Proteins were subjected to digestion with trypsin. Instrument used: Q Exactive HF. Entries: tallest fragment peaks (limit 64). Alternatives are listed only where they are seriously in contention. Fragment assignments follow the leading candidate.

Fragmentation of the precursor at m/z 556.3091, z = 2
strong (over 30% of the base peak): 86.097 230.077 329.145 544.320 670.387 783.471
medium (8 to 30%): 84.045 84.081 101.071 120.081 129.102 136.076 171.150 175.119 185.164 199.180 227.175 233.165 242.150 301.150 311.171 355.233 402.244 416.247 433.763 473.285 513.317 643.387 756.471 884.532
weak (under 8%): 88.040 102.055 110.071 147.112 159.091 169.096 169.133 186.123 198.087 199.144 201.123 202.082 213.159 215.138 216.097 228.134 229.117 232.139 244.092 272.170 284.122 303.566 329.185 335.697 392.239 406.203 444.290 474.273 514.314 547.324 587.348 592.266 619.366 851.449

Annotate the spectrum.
{"y1": 175.119, "y4": 444.290, "y6": 670.387, "y6^2+": 335.697, "y7": 783.471, "y7^2+": 392.239, "b2": 230.077, "b3": 329.145, "a1": 88.040, "a2": 202.082, "a3": 301.150, "internal-VL-CO": 185.164, "internal-VL": 213.159, "immonium E-H2O": 84.045, "immonium L/I": 86.097, "immonium E": 102.055}

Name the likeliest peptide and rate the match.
{"DNVLPELGVR": "99%"}